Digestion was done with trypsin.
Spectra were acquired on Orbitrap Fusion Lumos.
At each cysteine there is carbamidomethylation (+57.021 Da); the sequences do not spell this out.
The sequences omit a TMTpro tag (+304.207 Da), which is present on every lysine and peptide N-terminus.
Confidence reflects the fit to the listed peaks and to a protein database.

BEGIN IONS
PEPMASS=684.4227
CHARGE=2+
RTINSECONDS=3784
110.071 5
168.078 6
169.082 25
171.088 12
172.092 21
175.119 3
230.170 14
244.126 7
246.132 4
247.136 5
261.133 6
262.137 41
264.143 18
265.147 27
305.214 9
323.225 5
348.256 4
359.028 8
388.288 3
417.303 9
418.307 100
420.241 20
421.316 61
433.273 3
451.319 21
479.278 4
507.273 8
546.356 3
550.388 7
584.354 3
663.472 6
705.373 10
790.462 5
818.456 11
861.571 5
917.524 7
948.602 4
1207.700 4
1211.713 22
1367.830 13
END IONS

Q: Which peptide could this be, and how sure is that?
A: DSPTLVK 99%

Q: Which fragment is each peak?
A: 451.319 y1, 550.388 y2, 663.472 y3, 861.571 y5, 948.602 y6, 420.241 b1, 507.273 b2, 705.373 b4, 818.456 b5, 917.524 b6, 479.278 a2, 790.462 a5, 1367.830 parent, 305.214 cleaved tag

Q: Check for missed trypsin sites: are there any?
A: Count: 0.

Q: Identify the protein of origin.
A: Anaphase-promoting complex subunit 1 (Anapc1, P53995), residues 809 to 815.

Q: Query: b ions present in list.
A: b1, b2, b4, b5 and b6.